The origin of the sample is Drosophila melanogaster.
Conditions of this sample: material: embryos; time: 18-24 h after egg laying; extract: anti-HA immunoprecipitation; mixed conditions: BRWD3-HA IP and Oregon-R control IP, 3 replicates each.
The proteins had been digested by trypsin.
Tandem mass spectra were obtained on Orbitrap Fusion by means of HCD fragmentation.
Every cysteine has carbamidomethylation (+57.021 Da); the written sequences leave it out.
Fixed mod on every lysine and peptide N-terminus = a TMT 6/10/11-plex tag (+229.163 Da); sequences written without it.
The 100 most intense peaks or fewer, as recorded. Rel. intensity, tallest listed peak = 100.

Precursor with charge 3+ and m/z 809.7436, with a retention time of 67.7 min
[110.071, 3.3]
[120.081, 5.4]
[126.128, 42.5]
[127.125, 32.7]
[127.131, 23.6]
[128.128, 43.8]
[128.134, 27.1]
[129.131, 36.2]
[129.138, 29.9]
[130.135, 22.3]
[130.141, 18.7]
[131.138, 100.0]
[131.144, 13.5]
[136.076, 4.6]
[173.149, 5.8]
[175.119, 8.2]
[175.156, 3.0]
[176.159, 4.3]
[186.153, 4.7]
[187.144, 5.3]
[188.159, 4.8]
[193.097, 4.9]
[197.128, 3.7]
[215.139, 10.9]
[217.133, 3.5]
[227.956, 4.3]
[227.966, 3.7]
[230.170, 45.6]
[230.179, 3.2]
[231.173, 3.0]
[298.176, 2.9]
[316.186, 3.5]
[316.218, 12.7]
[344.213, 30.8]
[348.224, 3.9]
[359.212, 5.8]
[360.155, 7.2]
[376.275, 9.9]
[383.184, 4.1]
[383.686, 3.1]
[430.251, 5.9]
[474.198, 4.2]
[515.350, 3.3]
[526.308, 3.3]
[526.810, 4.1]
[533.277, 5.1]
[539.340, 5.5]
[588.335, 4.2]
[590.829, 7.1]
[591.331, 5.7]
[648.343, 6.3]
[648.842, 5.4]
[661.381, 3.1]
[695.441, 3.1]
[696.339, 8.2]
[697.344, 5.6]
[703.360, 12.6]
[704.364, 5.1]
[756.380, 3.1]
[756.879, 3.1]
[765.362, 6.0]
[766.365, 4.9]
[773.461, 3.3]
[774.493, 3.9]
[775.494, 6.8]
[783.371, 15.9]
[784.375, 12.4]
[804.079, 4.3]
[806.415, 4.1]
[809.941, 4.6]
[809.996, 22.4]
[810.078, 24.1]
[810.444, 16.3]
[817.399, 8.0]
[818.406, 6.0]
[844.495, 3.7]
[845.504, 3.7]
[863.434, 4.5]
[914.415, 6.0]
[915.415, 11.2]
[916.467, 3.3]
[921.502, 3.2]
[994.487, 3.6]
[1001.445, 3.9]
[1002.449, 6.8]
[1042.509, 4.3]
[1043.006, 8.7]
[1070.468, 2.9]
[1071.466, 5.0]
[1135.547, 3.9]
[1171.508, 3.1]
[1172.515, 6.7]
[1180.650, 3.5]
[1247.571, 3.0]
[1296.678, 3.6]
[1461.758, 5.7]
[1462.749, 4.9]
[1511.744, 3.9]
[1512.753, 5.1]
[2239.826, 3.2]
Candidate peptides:
- NPFDNVTDDELNEYKR (confidence 0.99)
Modified residues: only the fixed ones
Elemental formula: C100[13C]8H165N25[15N]2O36
Calculated monoisotopic mass: 2426.2120 Da
Error: -1.2 ppm
Explained intensity: 65%
Bond coverage: 10 of 15
Order not shown by the fragments: P2-F3, T7-D8, L11-E13, Y14-K15
Marked peaks: reporter 131.138 | tag ion 230.170 | reporter 128.128 | reporter 126.128 | reporter 129.131 | reporter 127.125 | b1 344.213 | reporter 129.138 | reporter 128.134 | reporter 127.131 | reporter 130.135 | reporter 130.141 | reporter 131.144 | a1 316.218 | b4 703.360 | y15 2+ isotope 1043.006 | y1 175.119 | b5 817.399 | PFD internal 360.155 | y7 2+ 590.829 | y8 2+ 648.343 | b5 isotope 818.406 | y7 2+ isotope 591.331 | F immonium 120.081 | y8 2+ isotope 648.842 | y10 isotope 1512.753 | b4 isotope 704.364 | Y immonium 136.076 | y15 2+ 1042.509 | PFDN internal 474.198 | b3 588.335 | y6 2+ isotope 526.810 | y3 2+ 348.224 | y10 1511.744 | y7 1180.650 | b6 916.467 | y6 2+ 526.308 | y2-NH3 515.350 | y5-NH3 921.502 | y3 695.441 | y10 2+ 756.380 | y10 2+ isotope 756.879 | tag ion isotope 231.173 | b9 1247.571